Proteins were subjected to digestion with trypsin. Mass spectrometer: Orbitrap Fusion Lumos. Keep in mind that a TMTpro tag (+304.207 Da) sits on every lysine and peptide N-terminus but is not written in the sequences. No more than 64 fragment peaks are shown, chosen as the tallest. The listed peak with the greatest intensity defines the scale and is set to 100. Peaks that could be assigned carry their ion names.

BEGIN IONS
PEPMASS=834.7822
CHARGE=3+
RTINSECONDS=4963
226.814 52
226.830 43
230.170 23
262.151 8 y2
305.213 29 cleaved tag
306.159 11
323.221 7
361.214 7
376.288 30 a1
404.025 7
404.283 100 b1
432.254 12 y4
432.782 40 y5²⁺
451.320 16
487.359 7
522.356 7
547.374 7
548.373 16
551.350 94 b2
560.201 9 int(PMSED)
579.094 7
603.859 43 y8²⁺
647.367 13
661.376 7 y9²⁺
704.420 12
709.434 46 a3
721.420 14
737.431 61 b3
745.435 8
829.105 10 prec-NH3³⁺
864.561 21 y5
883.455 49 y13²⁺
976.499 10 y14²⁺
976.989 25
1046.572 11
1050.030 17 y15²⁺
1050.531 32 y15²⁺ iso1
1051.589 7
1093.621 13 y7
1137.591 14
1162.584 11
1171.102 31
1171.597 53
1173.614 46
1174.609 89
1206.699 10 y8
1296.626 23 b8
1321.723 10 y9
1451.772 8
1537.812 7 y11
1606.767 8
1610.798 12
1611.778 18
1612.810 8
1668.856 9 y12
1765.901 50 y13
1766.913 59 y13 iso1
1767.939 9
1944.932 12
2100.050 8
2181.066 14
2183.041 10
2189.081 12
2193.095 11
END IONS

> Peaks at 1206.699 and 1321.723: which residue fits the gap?
The interval measures 115.024 and matches aspartate (D), residue mass 115.027.

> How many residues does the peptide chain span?
16 amino acid residues.

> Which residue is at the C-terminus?
R, that is, arginine.

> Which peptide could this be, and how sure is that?
VFWPMSEDINDKGLSR (0.99)

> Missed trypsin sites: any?
The chain stayed uncut after K12, which makes 1.

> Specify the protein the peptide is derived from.
Potassium voltage-gated channel, shaker-related subfamily, beta member (Bd3502, Q6MHN8), residues 87 to 102.